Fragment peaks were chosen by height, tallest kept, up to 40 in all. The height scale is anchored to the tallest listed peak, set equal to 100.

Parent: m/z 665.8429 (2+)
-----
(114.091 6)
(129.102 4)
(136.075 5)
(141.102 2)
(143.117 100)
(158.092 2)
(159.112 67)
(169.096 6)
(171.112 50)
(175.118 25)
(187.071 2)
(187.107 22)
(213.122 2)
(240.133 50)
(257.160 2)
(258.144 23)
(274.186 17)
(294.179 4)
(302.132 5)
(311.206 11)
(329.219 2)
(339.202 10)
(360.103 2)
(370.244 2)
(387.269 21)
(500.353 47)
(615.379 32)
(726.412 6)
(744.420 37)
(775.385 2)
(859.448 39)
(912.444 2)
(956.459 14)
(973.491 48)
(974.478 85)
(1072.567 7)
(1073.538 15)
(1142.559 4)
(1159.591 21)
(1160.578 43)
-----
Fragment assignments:
  175.118 y1 +R
  274.186 y2 +V
  387.269 y3 +L
  500.353 y4 +L
  615.379 y5 +D
  744.420 y6 +E
  859.448 y7 +D
  974.478 y8 +N[Deamidated]
  1073.538 y9 +V
  1160.578 y10 +S
  171.112 b2 +AV
  258.144 b3 +S
  158.092 y1-NH3
  257.160 y2-NH3
  370.244 y3-NH3
  726.412 y6-H2O
  956.459 y8-H2O
  1142.559 y10-H2O
  240.133 b3-H2O
  339.202 b4-H2O
  143.117 a2
  159.112 VS-CO internal
  169.096 VS-H2O internal
  187.107 VS internal
  302.132 SVN[Deamidated] internal
  360.103 N[Deamidated]DE internal
Sequences that fit:
  AVSVN[Deamidated]DEDLLVR - 0.99
Molecular formula: C56H95N15O22
Cleavages seen: 10 of 11
Protein: Fibronectin type 3 and ankyrin repeat domains protein 1 (FANK1, Q8TC84)
Organism: Homo sapiens
Residues the ladder does not order: A1-V2

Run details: The sample originates from Homo sapiens. The digesting enzyme was trypsin. How were the ions fragmented? By HCD.